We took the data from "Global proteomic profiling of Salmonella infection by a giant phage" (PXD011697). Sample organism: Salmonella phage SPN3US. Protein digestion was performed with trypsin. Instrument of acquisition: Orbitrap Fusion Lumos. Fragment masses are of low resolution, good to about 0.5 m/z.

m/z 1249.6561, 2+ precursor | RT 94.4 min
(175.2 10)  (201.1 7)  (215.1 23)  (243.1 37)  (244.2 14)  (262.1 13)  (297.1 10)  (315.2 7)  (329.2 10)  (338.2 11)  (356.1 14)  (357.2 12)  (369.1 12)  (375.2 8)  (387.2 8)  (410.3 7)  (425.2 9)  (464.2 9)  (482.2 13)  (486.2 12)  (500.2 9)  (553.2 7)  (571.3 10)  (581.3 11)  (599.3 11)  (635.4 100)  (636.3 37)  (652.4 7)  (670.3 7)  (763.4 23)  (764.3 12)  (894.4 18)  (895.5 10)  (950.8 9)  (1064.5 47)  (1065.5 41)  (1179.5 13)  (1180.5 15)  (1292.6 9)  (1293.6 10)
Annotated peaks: y1 +R = 175.2, y2 +S = 262.1, y3 +L = 375.2, y5 +PY = 635.4, y6 +K = 763.4, y7 +M = 894.4, y9 +GL = 1064.5, y10 +D = 1179.5, y11 +L = 1292.6, y17++ = 950.8, b2 +EL = 243.1, b3 +L = 356.1, b5 +SG = 500.2, b6 +V = 599.3, b7 +A = 670.3, b3-H2O = 338.2, b4-H2O = 425.2, b5-H2O = 482.2, b6-H2O = 581.3, b7-H2O = 652.4, a2 = 215.1, a6 = 571.3, y5 isotope = 636.3, y6 isotope = 764.3, y7 isotope = 895.5
Suggested sequence: ELLSGVATNSAYLDGLMKPYLSR
Reliability: 99%
Also possible: none
Chemical formula: C111H180N28O35S; Share of listed intensity explained: 72%; Backbone bonds with an ion: 14 of 22; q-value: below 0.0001